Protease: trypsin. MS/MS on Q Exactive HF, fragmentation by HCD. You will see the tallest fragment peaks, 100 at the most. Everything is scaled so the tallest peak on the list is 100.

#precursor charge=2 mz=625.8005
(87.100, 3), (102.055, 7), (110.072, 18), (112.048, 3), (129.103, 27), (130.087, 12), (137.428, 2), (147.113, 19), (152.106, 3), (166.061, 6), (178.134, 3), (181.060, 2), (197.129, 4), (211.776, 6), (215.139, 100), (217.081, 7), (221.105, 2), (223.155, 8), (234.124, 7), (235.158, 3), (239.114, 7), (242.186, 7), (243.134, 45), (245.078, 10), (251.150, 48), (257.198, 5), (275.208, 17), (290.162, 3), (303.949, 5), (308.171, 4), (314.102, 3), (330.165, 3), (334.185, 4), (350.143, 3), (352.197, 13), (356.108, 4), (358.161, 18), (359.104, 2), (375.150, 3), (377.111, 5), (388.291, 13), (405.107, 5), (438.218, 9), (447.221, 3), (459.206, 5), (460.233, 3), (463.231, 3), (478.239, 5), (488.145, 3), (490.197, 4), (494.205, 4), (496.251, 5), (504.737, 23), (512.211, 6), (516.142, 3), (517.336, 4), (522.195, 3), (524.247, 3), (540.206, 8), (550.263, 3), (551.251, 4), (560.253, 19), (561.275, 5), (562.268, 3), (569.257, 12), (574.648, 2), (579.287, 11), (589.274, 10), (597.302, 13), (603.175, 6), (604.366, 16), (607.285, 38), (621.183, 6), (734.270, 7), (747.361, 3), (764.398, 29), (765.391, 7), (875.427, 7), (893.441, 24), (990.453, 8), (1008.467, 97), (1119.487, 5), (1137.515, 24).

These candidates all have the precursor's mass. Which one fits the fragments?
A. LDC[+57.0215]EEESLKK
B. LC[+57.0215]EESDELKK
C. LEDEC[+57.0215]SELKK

LEDEC[+57.0215]SELKK (C).

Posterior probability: 99%
Fragment annotation:
147.113  y1 +K
275.208  y2 +K
388.291  y3 +L
517.336  y4 +E
604.366  y5 +S
764.398  y6 +C[+57.0215]
893.441  y7 +E
447.221  y7++
1008.467  y8 +D
504.737  y8++
1137.515  y9 +E
569.257  y9++
243.134  b2 +LE
358.161  b3 +D
734.270  b6 +EC[+57.0215]S
129.103  y1-H2O
130.087  y1-NH3
257.198  y2-H2O
875.427  y7-H2O
438.218  y7-H2O++
990.453  y8-H2O
560.253  y9-H2O++
215.139  a2
330.165  a3
217.081  int. SE
242.186  int. LK
245.078  int. ED
359.104  int. EC[+57.0215]S-H2O
377.111  int. EC[+57.0215]S
405.107  int. DEC[+57.0215]
490.197  int. C[+57.0215]SEL
102.055  imm. E